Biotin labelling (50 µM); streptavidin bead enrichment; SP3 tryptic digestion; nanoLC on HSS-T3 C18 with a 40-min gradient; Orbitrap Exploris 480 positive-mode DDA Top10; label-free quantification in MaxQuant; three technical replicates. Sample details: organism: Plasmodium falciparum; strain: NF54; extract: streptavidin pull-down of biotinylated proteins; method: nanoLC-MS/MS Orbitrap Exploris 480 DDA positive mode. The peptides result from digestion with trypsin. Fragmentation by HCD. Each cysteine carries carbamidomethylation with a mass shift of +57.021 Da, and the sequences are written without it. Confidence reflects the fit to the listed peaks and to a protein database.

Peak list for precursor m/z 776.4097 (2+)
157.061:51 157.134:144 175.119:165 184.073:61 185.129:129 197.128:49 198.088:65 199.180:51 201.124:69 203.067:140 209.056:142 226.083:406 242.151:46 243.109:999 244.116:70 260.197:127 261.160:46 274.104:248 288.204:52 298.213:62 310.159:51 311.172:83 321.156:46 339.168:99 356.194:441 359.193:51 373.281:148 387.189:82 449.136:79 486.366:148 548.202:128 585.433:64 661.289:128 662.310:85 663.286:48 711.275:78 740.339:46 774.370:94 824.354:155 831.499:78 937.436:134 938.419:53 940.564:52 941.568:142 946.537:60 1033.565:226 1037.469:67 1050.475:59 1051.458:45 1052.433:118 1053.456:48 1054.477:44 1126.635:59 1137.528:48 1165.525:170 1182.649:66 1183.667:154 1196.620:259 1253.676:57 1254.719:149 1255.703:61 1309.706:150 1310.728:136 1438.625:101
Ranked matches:
1) NQLYSDMDVIILK (confidence 99%)
Mods: none; Mass error: +2.2 ppm; Bond coverage: 9 of 12; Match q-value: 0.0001; Precursor neutral mass: 1550.805 Da
Assigned peaks: y2 +LK (260.197) | y3 +I (373.281) | y4 +I (486.366) | y5 +V (585.433) | y7 +MD (831.499) | y8 +D (946.537) | y9 +S (1033.565) | y10 +Y (1196.620) | y11 +L (1309.706) | b2 +NQ (243.109) | b3 +L (356.194) | b2-NH3 (226.083) | b3-NH3 (339.168) | int. SD (203.067) | int. QL (242.151) | int. SDMD (449.136) | b2 isotope (244.116)